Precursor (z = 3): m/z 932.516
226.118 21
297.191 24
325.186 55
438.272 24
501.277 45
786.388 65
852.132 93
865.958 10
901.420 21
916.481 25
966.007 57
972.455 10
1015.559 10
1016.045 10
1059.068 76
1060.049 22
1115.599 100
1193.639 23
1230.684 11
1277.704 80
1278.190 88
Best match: AGIPAGVLSVVTGSAGEVGGELTGNSLVRK (prob. 90%)
Elemental formula: C120H207N35O41
Calculated mass: 2794.5189 Da
Bonds covered: 9 of 29
Source protein: Glutarate-semialdehyde dehydrogenase (davD, Q88RC0)
Species: Pseudomonas putida
Precursor neutral mass: 2794.526 Da
Peak assignments: y12+ = 1230.684, y18++ = 865.958, y19++ = 916.481, y20++ = 966.007, y21++ = 1015.559, y22++ = 1059.068, y23++ = 1115.599, y25++ = 1193.639, y27++ = 1277.704, y27+++ = 852.132, internal-PAG = 226.118, internal-PAGV = 325.186, internal-PAGVL = 438.272

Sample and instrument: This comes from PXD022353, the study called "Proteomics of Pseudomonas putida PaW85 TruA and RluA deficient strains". Source species: Pseudomonas putida KT2440. Recorded for this sample: strain: PaW85 (KT2440 isogenic); material: whole cells; genotype: rluA deletion; medium: M9 glucose + casamino acids; time: mid-log phase. Cleaved with trypsin. Measured on LTQ Orbitrap XL.